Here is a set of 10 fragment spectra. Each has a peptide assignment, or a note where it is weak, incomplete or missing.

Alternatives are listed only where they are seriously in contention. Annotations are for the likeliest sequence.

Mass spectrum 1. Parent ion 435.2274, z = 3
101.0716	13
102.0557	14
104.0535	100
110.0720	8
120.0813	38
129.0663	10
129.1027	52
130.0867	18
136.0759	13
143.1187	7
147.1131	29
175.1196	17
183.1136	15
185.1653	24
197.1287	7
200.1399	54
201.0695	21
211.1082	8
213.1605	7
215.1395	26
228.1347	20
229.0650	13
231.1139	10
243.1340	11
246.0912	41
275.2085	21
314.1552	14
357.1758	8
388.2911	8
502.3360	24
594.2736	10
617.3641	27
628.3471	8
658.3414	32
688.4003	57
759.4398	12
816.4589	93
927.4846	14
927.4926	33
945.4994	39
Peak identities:
147.11	y1
275.21	y2
388.29	y3
502.34	y4
617.36	y5
688.40	y6
759.44	y7
816.46	y8
945.50	y9
246.09	b2
129.10	y1-H2O
130.09	y1-NH3
927.49	y9-H2O
229.07	b2-NH3
101.07	int GA-CO
129.07	int GA
200.14	int NL-CO
215.14	int LE-CO
228.13	int NL
243.13	int LE
357.18	int NLE
102.06	immonium E
104.05	immonium M
Best hit: MNLEGAAN[+0.9840]NLKK
Chance of being right: 95%
Other contenders: none
Formula: C54H94N16O19S | Calculated monoisotopic mass: 1302.6602 Da | Taxon: Trypanosoma brucei

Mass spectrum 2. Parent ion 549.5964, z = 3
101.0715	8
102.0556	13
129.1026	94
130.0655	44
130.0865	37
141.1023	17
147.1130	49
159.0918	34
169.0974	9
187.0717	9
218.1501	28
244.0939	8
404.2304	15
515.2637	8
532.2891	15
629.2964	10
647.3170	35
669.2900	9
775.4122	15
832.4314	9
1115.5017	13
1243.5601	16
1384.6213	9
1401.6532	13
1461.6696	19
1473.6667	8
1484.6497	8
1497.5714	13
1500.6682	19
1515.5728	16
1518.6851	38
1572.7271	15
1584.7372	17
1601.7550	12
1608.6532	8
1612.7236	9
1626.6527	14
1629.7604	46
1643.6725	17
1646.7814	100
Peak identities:
147.11	y1
218.15	y2
404.23	y3
532.29	y4
647.32	y5
832.43	y6
1461.67	y11
1518.69	y12
1115.50	b9
1243.56	b10
1500.67	b12
129.10	y1-H2O
130.09	y1-NH3
515.26	y4-NH3
169.10	b2-NH3
669.29	b6-NH3
1646.78	prec
187.07	int GE
244.09	int NE
101.07	immonium Q
102.06	immonium E
159.09	immonium W
Best hit: KGEEQNEK[+57.0215]DQWAK
Chance of being right: 25%
Other contenders: [+57.0215]-KGEEQNEKDQWAK (prob. 15%); K[+57.0215]GEEQNEKDQWAK (prob. 15%); KGEEQNE[+57.0215]KDQWAK (prob. 10%)

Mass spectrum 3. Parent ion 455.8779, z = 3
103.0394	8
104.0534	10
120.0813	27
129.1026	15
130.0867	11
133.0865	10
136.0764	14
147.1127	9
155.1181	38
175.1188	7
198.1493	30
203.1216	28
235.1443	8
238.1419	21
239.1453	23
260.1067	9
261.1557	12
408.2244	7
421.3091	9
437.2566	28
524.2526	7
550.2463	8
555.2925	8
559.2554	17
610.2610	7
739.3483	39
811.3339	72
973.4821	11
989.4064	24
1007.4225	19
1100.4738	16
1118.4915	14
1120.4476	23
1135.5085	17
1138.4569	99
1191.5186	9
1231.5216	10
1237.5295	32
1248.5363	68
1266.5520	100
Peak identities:
147.11	y1
261.16	y3
408.22	y4
555.29	y5
1135.51	y10
1266.55	y11
811.33	b7
129.10	y1-H2O
130.09	y1-NH3
1118.49	y10-NH3
559.26	y10-H2O++
1248.54	y11-H2O
203.12	a2
260.11	int MQ
104.05	immonium M
120.08	immonium F
Best hit: VMQLVSDFFGGK with a calcium ion in place of two protons (+37.947 Da) (unlocalised)
Chance of being right: 90%
Other contenders: none

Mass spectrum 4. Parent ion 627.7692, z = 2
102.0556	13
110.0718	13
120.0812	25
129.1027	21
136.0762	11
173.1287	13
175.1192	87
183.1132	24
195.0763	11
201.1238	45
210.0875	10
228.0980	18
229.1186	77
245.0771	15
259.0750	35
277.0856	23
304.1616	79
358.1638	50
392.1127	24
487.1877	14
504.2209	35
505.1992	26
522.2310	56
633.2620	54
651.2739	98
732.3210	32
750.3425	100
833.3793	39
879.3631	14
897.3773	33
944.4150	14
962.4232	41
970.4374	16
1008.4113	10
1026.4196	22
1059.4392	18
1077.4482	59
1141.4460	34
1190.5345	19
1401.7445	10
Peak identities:
175.12	y1
304.16	y2
522.23	y3
651.27	y4
750.34	y5
897.38	y6
1026.42	y7
1141.45	y8
229.12	b2
358.16	b3
505.20	b4
504.22	y3-H2O
633.26	y4-H2O
833.38	y6-CH4SO
879.36	y6-H2O
962.42	y7-CH4SO
1008.41	y7-H2O
1077.45	y8-CH4SO
487.19	b4-H2O
201.12	a2
245.08	int DE
259.08	int EM[+15.9949]-H2O
277.09	int EM[+15.9949]
392.11	int DEM[+15.9949]
102.06	immonium E
Best hit: LDEM[+15.9949]VEW[+31.9898]ER
Chance of being right: 90%
Other contenders: none
Formula: C52H79N13O21S | Calculated monoisotopic mass: 1253.5234 Da | Taxon: Trypanosoma brucei

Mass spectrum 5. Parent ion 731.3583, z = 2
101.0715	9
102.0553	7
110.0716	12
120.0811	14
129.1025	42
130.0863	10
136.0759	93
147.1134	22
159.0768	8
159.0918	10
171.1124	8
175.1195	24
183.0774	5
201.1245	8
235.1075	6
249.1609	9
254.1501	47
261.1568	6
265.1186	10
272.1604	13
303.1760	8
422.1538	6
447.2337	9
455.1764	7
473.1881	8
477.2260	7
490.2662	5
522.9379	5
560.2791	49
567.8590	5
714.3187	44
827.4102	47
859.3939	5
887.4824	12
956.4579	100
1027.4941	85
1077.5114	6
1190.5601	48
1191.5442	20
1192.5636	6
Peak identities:
175.12	y1
447.23	y4
827.41	y7
956.46	y8
1027.49	y9
1190.56	y10
159.08	b2
272.16	b3
254.15	b3-H2O
201.12	int SI
235.11	int YA
102.06	immonium E
110.07	immonium H
136.08	immonium Y
Best hit: ASIYAEINH[+15.9949]GTNR
Chance of being right: 75%
Other contenders: none

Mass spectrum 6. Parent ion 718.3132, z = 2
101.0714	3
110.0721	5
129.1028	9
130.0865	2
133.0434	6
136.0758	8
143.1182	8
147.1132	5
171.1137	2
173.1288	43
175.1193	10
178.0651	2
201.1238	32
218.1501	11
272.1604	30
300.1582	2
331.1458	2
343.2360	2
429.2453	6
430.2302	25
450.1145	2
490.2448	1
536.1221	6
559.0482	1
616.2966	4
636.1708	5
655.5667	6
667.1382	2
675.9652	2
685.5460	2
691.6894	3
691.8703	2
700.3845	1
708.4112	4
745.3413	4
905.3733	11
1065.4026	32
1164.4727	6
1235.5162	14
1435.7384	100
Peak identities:
147.11	y1
218.15	y2
430.23	y4
616.30	y6
745.34	y7
905.37	y8
1065.40	y9
1164.47	y10
1235.52	y11
201.12	b2
272.16	b3
129.10	y1-H2O
130.09	y1-NH3
173.13	a2
143.12	int VA-CO
171.11	int VA
331.15	int AVC[+57.0215]
450.11	int C[+57.0215]C[+57.0215]E
133.04	immonium C(cam)
Best hit: TVAVC[+57.0215]C[+57.0215]EGEPN[+0.9840]AK
Chance of being right: 95%
Other contenders: none
Formula: C57H94N16O23S2 | Calculated monoisotopic mass: 1434.6119 Da | Taxon: Trypanosoma brucei

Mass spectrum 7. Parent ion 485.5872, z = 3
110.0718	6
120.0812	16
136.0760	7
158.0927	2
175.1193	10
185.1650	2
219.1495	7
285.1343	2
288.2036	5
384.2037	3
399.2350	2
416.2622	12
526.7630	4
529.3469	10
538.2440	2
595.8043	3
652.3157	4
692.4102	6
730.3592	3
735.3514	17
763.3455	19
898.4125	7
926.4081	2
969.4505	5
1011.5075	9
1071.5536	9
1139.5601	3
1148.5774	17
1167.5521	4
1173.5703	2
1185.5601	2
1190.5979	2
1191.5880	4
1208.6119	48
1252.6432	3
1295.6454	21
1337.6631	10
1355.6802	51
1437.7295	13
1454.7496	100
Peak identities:
175.12	y1
288.20	y2
416.26	y3
529.35	y4
692.41	y5
1071.55	y8
1208.61	y9
1355.68	y10
384.20	b3
763.35	b6
926.41	b7
1167.55	b9
158.09	y1-NH3
399.24	y3-NH3
1190.60	y9-H2O
1191.59	y9-NH3
595.80	y9-H2O++
1337.66	y10-H2O
219.15	a2
735.35	a6
898.41	a7
1139.56	a9
1454.75	prec
285.13	int FH
110.07	immonium H
120.08	immonium F
136.08	immonium Y
Best hit: VFHVLEYLQLR + a calcium ion in place of two protons (+37.947 Da) (site open)
Chance of being right: 90%
Other contenders: none
Taxon: Trypanosoma brucei

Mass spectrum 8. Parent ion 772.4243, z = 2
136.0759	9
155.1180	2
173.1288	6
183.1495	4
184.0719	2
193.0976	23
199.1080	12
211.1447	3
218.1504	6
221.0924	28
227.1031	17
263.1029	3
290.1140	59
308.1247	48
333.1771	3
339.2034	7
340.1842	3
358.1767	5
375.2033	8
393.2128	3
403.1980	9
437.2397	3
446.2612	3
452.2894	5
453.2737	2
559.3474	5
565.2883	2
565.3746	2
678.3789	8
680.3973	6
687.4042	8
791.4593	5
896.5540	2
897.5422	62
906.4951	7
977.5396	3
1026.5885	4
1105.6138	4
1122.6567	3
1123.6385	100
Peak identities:
218.15	y2
333.18	y3
446.26	y4
559.35	y5
687.40	y6
897.54	y8
1026.59	y9
1123.64	y10
221.09	b2
308.12	b3
290.11	b3-H2O
403.20	b4-H2O
193.10	a2
183.15	int LP-CO
199.11	int PE-CO
211.14	int LP
227.10	int PE
339.20	int PIQ
437.24	int LPEP
452.29	int PIQL
565.37	int PIQLL
678.38	int PEPIQL
680.40	int PIQLLN[+0.9840]
136.08	immonium Y
Best hit: GYSLPEPIQLLN[+0.9840]AK
Chance of being right: 99%
Other contenders: none
Formula: C71H114N16O22 | Calculated monoisotopic mass: 1542.8294 Da | Taxon: Escherichia coli

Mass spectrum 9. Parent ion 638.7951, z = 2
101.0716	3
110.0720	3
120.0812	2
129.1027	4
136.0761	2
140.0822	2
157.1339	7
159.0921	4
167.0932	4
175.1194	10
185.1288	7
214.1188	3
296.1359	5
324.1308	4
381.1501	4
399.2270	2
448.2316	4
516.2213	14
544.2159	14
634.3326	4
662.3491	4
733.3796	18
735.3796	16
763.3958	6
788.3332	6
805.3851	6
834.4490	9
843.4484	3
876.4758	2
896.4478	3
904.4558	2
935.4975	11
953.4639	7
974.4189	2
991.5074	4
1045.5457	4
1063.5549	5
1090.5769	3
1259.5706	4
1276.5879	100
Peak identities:
175.12	y1
733.38	y5
896.45	y6
953.46	y7
324.13	b2
381.15	b3
544.22	b4
788.33	b6
974.42	b7
167.09	a1
296.14	a2
516.22	a4
1276.59	prec
101.07	immonium Q
110.07	immonium H
120.08	immonium F
136.08	immonium Y
159.09	immonium W
Best hit: H[+57.0215]EGYPFWQR
Chance of being right: 50%
Other contenders: HE[+57.0215]GYPFWQR (prob. 15%); [+57.0215]-HEGYPFWQR (prob. 10%)

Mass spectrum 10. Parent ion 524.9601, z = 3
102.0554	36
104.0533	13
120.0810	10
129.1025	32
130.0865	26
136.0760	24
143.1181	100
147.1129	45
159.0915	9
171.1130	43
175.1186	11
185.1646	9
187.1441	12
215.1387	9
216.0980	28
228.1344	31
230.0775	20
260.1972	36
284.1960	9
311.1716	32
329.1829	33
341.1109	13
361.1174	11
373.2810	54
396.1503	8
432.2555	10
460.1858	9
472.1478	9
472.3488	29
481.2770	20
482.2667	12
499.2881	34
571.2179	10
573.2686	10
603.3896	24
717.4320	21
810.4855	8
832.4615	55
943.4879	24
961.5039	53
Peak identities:
147.11	y1
260.20	y2
373.28	y3
187.14	y3++
472.35	y4
603.39	y5
717.43	y6
832.46	y7
961.50	y8
171.11	b2
284.20	b3
499.29	b5
129.10	y1-H2O
130.09	y1-NH3
943.49	y8-H2O
481.28	b5-H2O
143.12	a2
215.14	int TL
216.10	int NT
228.13	int LN
230.08	int N[+0.9840]N
311.17	int LNT-H2O
329.18	int LNT
361.12	int N[+0.9840]NM
460.19	int N[+0.9840]NMV
102.06	immonium E
104.05	immonium M
Best hit: AVLNTLEN[+0.9840]NMVLLK
Chance of being right: 95%
Other contenders: none
Formula: C69H121N17O22S | Calculated monoisotopic mass: 1571.8593 Da | Taxon: Trypanosoma brucei

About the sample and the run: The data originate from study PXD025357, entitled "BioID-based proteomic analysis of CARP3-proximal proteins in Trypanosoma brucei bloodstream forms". The analysed material came from Trypanosoma brucei. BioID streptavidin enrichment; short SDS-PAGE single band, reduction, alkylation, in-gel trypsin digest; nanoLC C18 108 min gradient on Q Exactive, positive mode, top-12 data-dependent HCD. Cleavage enzyme: trypsin. MS used: Q Exactive. The software merged each recognised isotope cluster into one peak at charge 1.